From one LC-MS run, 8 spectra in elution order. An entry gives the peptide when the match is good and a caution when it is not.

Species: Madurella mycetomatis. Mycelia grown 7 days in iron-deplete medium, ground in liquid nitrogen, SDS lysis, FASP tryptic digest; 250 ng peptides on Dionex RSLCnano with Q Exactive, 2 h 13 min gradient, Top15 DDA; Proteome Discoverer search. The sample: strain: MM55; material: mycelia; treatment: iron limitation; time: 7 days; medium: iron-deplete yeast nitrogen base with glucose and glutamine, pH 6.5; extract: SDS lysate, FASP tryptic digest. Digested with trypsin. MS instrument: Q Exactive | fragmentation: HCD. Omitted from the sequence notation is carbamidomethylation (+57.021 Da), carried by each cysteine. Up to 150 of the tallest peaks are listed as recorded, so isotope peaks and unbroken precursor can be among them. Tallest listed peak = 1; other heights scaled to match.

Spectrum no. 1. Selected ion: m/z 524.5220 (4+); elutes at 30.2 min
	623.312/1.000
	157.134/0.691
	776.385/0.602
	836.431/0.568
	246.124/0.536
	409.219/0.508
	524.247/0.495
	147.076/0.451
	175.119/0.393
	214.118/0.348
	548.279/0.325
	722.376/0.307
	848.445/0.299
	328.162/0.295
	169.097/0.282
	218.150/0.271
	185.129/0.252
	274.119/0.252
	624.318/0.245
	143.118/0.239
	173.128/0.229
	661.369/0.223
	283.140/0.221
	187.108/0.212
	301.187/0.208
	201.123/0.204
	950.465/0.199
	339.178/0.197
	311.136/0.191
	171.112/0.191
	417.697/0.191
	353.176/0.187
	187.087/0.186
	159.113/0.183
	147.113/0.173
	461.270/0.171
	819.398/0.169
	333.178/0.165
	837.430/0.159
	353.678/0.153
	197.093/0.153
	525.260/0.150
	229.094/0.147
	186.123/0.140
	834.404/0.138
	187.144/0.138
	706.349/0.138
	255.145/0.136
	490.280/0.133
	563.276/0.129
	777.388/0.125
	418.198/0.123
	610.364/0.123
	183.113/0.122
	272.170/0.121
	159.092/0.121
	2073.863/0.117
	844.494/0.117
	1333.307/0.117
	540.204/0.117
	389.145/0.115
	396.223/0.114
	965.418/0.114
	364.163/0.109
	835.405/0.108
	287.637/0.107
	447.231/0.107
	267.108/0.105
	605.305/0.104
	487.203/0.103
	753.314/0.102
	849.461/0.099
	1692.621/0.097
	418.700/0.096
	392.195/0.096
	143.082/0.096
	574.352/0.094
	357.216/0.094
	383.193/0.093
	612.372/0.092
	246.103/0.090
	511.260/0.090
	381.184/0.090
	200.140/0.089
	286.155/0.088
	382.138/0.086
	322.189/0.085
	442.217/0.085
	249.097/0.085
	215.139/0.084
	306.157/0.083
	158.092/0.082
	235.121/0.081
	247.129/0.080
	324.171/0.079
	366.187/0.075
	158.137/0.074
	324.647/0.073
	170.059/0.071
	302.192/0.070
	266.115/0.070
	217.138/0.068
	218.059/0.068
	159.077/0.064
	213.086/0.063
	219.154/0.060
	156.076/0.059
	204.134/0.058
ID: AIVAAASDHEAQDELLKDAK
Reliability: 90%
Not ruled out: nothing close
Mods: none
What each peak is:
- a2, 157.134
- b9, 836.431
- y2, 218.150
- b2, 185.129
- y2-NH3, 201.123
- y1, 147.113
- y4, 461.270
- y3, 333.178
- b9 iso1, 837.430
- y5, 574.352
- y2-H2O, 200.140
- a2 iso1, 158.137
- y2 iso1, 219.154

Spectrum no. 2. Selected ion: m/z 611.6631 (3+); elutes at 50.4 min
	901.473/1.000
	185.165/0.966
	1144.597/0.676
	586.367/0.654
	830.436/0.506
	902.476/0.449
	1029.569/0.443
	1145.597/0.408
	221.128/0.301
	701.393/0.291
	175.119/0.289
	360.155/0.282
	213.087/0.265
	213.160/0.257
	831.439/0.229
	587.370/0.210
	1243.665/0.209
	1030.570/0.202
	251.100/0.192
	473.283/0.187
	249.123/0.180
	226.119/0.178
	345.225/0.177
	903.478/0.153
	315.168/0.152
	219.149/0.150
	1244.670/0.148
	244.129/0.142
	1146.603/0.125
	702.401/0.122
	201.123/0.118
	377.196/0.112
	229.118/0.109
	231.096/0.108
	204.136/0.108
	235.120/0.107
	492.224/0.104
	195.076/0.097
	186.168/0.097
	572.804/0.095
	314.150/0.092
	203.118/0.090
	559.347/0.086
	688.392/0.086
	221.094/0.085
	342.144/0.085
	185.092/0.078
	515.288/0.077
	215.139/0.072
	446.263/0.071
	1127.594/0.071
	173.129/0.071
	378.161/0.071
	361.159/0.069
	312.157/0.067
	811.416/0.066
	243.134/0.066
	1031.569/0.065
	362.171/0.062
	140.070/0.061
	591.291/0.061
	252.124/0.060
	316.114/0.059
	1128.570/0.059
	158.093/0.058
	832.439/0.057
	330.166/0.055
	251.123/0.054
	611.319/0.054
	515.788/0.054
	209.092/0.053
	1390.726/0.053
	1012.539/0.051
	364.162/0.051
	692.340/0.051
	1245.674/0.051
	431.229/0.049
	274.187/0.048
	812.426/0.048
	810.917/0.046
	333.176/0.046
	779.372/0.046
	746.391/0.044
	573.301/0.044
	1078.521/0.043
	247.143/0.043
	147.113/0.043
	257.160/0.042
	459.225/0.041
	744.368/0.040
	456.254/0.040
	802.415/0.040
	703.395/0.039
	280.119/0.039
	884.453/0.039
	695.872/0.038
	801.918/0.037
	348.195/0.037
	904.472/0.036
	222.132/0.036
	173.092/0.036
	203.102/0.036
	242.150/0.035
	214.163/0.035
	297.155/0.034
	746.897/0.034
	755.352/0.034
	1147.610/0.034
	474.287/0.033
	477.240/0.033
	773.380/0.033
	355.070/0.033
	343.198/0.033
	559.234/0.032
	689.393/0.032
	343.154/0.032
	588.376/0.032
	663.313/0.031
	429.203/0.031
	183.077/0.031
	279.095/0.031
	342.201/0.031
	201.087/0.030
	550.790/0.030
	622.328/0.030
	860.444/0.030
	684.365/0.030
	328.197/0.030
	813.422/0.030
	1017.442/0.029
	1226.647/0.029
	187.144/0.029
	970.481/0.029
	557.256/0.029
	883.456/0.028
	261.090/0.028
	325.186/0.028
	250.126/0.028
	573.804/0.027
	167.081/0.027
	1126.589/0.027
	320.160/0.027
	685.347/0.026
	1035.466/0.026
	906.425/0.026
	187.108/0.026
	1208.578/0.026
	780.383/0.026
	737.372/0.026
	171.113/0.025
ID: LVETFVDKAEDLQAVR
Reliability: 99%
Not ruled out: nothing close
Mods: none
What each peak is:
- y8, 901.473
- a2, 185.165
- y10, 1144.597
- y5, 586.367
- y7, 830.436
- y8 iso1, 902.476
- y9, 1029.569
- y10 iso1, 1145.597
- int. TF-CO, 221.128
- y6, 701.393
- y1, 175.119
- int. ET-H2O, 213.087
- b2, 213.160
- y7 iso1, 831.439
- y5 iso1, 587.370
- y11, 1243.665
- y9 iso1, 1030.570
- y4, 473.283
- int. TF, 249.123
- y3, 345.225
- y8 iso2, 903.478
- int. DKA, 315.168
- int. FV-CO, 219.149
- y11 iso1, 1244.670
- int. DK, 244.129
- y10 iso2, 1146.603
- y6 iso1, 702.401
- int. VE-CO, 201.123
- int. VE, 229.118
- int. ET, 231.096
- a2 iso1, 186.168
- y10 2+, 572.804
- y9 2+, 515.288
- int. VET-H2O, 312.157
- y14 2+ iso1, 811.416
- y9 iso2, 1031.569
- int. FVD, 362.171
- int. AED, 316.114
- y1-NH3, 158.093
- y7 iso2, 832.439
- int. VET, 330.166
- y9 2+ iso1, 515.788
- y12, 1390.726
- y9-NH3, 1012.539
- y11 iso2, 1245.674
- y2, 274.187
- y14 2+, 810.917
- y13 2+, 746.391
- y10 2+ iso1, 573.301
- int. FV, 247.143
- y2-NH3, 257.160
- y4-NH3, 456.254
- y8-NH3, 884.453
- y12 2+, 695.872
- int. TF-CO iso1, 222.132
- int. AE-CO, 173.092
- int. ET-CO, 203.102
- int. LQ, 242.150
- b2 iso1, 214.163
- y13 2+ iso1, 746.897
- y10 iso3, 1147.610
- y4 iso1, 474.287
- int. VDK, 343.198
- y5 iso2, 588.376
- int. AE-H2O, 183.077
- b3, 342.201
- int. AE, 201.087
- y15 2+, 860.444
- y6-NH3, 684.365
- y3-NH3, 328.197
- y11-NH3, 1226.647
- y8-H2O, 883.456
- int. TF iso1, 250.126
- y10 2+ iso2, 573.804
- y10-H2O, 1126.589
- int. AV, 171.113
Apparently also in the isolation window: YGVEDKLSHVSTGGGASLELLEGK [z=4] - y1 147.113, y2 204.136, b2 221.094, b3 320.160, y3 333.176, y4 446.263, y5 559.347, y6 688.392, b10 1128.570

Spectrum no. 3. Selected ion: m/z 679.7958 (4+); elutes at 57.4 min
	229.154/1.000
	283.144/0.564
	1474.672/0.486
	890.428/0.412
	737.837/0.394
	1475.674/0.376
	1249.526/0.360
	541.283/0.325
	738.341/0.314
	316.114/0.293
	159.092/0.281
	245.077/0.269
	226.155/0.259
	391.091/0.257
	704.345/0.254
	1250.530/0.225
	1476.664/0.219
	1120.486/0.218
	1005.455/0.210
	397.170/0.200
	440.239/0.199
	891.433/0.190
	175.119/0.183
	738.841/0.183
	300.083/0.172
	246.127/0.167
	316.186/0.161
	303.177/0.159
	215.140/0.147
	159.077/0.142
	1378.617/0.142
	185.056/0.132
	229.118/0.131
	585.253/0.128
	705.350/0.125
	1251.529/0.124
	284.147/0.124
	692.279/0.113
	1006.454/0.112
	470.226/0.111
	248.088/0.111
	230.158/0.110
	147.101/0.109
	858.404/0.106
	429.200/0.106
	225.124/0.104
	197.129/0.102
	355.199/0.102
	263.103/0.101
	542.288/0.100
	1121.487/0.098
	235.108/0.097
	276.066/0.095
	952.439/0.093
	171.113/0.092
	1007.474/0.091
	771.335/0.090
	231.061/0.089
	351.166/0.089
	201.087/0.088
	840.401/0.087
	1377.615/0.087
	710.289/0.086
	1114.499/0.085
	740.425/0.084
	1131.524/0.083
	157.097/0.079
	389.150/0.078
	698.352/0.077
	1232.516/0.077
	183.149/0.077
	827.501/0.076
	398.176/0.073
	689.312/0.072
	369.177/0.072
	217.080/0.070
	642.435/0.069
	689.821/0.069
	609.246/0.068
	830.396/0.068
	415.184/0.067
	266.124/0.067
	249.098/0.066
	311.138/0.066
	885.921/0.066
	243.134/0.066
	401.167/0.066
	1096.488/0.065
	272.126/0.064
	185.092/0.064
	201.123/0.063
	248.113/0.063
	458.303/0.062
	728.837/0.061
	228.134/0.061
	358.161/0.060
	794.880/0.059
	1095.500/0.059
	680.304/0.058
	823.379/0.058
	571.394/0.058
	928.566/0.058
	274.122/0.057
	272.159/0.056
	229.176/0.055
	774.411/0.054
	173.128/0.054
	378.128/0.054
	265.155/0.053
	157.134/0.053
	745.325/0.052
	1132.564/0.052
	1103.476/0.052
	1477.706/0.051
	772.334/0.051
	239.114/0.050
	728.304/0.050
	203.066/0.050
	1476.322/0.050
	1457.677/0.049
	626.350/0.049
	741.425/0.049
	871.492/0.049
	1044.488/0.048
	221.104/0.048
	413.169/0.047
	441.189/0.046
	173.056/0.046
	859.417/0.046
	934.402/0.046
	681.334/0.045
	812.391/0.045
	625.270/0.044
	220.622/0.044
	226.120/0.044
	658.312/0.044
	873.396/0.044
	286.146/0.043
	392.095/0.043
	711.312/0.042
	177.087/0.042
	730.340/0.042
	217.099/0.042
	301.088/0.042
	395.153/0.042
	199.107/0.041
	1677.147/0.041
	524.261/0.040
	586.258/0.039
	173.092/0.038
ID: YFDDCLDEALPKEDDWYTHQR
Reliability: 99%
Not ruled out: nothing close
Mods: only the fixed ones
What each peak is:
- a2, 283.144
- y11, 1474.672
- y6, 890.428
- y11 2+, 737.837
- y11 iso1, 1475.674
- y9, 1249.526
- y4, 541.283
- y11 2+ iso1, 738.341
- int. DEA, 316.114
- imm(W), 159.092
- int. DDC, 391.091
- y5, 704.345
- y9 iso1, 1250.530
- y8, 1120.486
- y7, 1005.455
- y3, 440.239
- y6 iso1, 891.433
- y1, 175.119
- y11 2+ iso2, 738.841
- y2, 303.177
- y10 iso1, 1378.617
- int. PKEDD, 585.253
- y5 iso1, 705.350
- y9 iso2, 1251.529
- a2 iso1, 284.147
- y7 iso1, 1006.454
- int. PKED, 470.226
- int. LDEA, 429.200
- int. PKE, 355.199
- y4 iso1, 542.288
- y8 iso1, 1121.487
- int. PKEDDW, 771.335
- y10, 1377.615
- int. DCL, 389.150
- y10 2+, 689.312
- b2, 311.138
- y11-H2O 2+, 728.837
- int. LDE, 358.161
- int. FDD, 378.128
- int. PKEDDW iso1, 772.334
- y9 2+, 625.270
- y3 2+, 220.622
- y6-NH3, 873.396
- int. DDC iso1, 392.095
- y4-NH3, 524.261
- int. PKEDD iso1, 586.258

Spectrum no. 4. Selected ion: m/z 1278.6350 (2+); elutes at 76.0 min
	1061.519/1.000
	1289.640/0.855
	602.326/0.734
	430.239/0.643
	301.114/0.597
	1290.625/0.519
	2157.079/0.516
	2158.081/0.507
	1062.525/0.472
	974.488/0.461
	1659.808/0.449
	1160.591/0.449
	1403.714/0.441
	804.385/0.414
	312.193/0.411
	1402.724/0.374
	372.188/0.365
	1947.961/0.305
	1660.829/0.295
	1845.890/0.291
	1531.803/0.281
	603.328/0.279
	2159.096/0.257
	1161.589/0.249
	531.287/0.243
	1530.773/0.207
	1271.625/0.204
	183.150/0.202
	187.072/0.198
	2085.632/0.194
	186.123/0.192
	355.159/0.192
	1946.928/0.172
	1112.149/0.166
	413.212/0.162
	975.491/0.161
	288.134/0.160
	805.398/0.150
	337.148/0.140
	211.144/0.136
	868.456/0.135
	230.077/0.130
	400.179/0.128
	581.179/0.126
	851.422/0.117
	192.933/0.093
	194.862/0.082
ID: ADNVPITWEQIEVSGLSDATPTGR
Reliability: 99%
Not ruled out: nothing close
Mods: none
What each peak is:
- y11, 1061.519
- y13, 1289.640
- y6, 602.326
- y4, 430.239
- b3, 301.114
- y20, 2157.079
- y20 iso1, 2158.081
- y11 iso1, 1062.525
- y10, 974.488
- y16, 1659.808
- y12, 1160.591
- y8, 804.385
- int. PIT, 312.193
- y14, 1402.724
- a4, 372.188
- y17, 1845.890
- y6 iso1, 603.328
- y20 iso2, 2159.096
- y12 iso1, 1161.589
- y5, 531.287
- y15, 1530.773
- y13-H2O, 1271.625
- int. PI-CO, 183.150
- b2, 187.072
- y18, 1946.928
- y4-NH3, 413.212
- y10 iso1, 975.491
- int. TW, 288.134
- int. PI, 211.144
- int. DN, 230.077
- b4, 400.179

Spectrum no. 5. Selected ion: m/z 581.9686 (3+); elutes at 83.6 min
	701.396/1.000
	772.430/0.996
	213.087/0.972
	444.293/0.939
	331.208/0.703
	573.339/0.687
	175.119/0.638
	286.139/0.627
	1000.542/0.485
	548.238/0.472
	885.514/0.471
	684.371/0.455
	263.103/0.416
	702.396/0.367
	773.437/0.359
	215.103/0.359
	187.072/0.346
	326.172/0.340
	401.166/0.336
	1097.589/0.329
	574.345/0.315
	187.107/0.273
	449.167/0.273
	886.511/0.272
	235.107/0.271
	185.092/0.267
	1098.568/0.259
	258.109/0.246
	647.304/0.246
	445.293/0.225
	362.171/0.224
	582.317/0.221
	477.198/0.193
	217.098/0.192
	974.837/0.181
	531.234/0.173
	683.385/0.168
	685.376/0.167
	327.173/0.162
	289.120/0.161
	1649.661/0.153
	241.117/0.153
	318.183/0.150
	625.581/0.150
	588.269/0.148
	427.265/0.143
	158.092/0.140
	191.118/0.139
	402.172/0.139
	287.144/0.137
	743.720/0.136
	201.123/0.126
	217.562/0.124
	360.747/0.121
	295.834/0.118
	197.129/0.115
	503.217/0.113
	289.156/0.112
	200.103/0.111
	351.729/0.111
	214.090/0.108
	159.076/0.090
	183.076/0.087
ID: FDVDAVPDLAQELGVR
Reliability: 99%
Not ruled out: nothing close
Mods: none
What each peak is:
- y6, 701.396
- y7, 772.430
- int. PD, 213.087
- y4, 444.293
- y3, 331.208
- y5, 573.339
- y1, 175.119
- int. VDA, 286.139
- y9, 1000.542
- b5, 548.238
- y8, 885.514
- y6-NH3, 684.371
- b2, 263.103
- y6 iso1, 702.396
- y7 iso1, 773.437
- int. DV, 215.103
- int. DA, 187.072
- int. PDL, 326.172
- int. DVDA, 401.166
- y10, 1097.589
- y5 iso1, 574.345
- int. DV-CO, 187.107
- y8 iso1, 886.511
- a2, 235.107
- int. PD-CO, 185.092
- int. QE, 258.109
- b6, 647.304
- y4 iso1, 445.293
- b3, 362.171
- b4, 477.198
- y6-H2O, 683.385
- y6-NH3 iso1, 685.376
- int. PDL iso1, 327.173
- y4-NH3, 427.265
- y1-NH3, 158.092
- int. DVDA iso1, 402.172
- int. VDA iso1, 287.144
- int. VP, 197.129
- int. AQ, 200.103
- int. PD iso1, 214.090
- int. DA-CO, 159.076

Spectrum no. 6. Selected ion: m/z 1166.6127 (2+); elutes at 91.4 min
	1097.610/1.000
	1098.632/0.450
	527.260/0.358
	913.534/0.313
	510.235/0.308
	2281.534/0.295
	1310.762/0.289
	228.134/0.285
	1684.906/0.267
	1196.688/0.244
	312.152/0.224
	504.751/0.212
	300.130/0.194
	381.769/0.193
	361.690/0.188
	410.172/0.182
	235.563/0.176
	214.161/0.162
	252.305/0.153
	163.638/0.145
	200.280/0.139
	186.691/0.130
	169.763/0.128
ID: NLNNAFAYDLVPSPDVLSAALK
Reliability: 60%
Not ruled out: nothing close
What each peak is:
- y11, 1097.610
- b5, 527.260
- y9, 913.534
- b5-NH3, 510.235
- b2, 228.134
- y12, 1196.688
- int. PDV, 312.152
- int. NNA, 300.130

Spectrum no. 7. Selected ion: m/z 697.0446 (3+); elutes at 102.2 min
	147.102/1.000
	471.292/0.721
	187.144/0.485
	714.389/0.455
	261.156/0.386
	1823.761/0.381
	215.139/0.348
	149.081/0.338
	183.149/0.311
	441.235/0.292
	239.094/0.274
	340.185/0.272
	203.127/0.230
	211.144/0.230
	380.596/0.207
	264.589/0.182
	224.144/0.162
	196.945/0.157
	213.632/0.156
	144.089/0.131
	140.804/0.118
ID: TLTPIETLYETIGWPLNK
Reliability: 60%
Not ruled out: nothing close
What each peak is:
- y4, 471.292
- a2, 187.144
- y6, 714.389
- y2, 261.156
- b2, 215.139
- int. TPIE, 441.235
- int. PIE, 340.185

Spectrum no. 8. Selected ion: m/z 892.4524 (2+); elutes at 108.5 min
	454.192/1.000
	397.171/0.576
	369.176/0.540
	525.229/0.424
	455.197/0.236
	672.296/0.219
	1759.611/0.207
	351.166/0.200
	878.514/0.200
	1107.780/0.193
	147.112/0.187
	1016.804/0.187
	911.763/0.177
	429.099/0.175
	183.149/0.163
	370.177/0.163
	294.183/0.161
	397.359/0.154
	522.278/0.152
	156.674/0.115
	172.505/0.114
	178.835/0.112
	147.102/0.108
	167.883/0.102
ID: [Gln->pyro-Glu]-QEGVGAFYAGFGPILFK
Reliability: 90%
Not ruled out: nothing close
Mods: cyclisation to pyroglutamate on the N-terminus
What each peak is:
- b5, 454.192
- b4, 397.171
- a4, 369.176
- b6, 525.229
- b5 iso1, 455.197
- b7, 672.296
- y8, 878.514
- y1, 147.112
- a4 iso1, 370.177
- y2, 294.183